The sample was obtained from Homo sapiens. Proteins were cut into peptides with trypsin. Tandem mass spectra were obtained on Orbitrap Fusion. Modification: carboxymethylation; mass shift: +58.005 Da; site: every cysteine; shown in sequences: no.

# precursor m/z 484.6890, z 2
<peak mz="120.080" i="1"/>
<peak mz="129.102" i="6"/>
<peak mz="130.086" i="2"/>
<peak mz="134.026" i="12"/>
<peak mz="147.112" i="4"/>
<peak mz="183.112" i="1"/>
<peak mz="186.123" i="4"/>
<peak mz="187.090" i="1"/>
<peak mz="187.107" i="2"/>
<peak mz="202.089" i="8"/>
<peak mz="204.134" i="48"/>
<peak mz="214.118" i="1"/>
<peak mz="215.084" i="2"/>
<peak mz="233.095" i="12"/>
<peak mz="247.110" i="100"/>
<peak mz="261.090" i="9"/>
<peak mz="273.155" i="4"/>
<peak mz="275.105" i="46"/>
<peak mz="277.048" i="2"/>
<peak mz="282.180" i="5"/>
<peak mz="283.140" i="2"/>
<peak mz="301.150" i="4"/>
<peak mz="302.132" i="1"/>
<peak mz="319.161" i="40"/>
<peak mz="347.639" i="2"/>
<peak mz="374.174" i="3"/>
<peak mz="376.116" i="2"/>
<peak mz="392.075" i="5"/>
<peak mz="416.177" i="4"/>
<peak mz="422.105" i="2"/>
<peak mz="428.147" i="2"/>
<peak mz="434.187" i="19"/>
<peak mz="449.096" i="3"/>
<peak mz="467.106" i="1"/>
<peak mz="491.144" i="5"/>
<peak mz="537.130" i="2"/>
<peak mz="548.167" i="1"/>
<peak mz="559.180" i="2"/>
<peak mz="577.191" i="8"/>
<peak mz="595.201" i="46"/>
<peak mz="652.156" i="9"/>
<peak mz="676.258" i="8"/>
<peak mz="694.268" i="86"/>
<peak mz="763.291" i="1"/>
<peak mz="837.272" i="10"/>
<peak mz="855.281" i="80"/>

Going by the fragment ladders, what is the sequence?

Neutral precursor mass: 967.363 Da, from m/z 484.6890 at charge 2+.

y ladder (C-terminus first), start = water + proton (19.018):
y1 147.112: +128.094 = K
y2 204.134: +57.022 = G
y3 319.161: +115.027 = maybe D
y4 434.187: +115.026 = D
y5 595.201: +161.014 = C(+58.01)
y6 694.268: +99.067 = V
y7 855.281: +161.013 = C(+58.01)
Gap from the last y ion to MH+: 113.09 = L/I

b ions, from the N-terminus, starting at a proton (1.007):
b2 275.105: +274.098 = a gap that may be C(+58.01) + L/I (this step gives no order)
b3 374.174: +99.069 = V

From these steps alone: LCVCD(115.027 Da)GK. L is written for L/I.

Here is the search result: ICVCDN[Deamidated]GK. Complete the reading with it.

N[Deamidated] accounts for the 115.027 gap (calc. 115.027).
The peptide's calculated mass is 967.363 Da.

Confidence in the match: 0.99
Annotation: 147.112 y1 +K, 204.134 y2 +G, 319.161 y3 +N[Deamidated], 434.187 y4 +D, 595.201 y5 +C, 694.268 y6 +V, 347.639 y6++, 855.281 y7 +C, 428.147 y7++, 275.105 b2 +IC, 374.174 b3 +V, 129.102 y1-H2O, 130.086 y1-NH3, 186.123 y2-H2O, 187.107 y2-NH3, 301.150 y3-H2O, 302.132 y3-NH3, 416.177 y4-H2O, 577.191 y5-H2O, 676.258 y6-H2O, 837.272 y7-H2O, 247.110 a2, 233.095 internal-CV-CO, 261.090 internal-CV, 277.048 internal-CD, 376.116 internal-VCD, 392.075 internal-CDN[Deamidated], 422.105 internal-CVC, 449.096 internal-CDN[Deamidated]G, 491.144 internal-VCDN[Deamidated], 537.130 internal-CVCD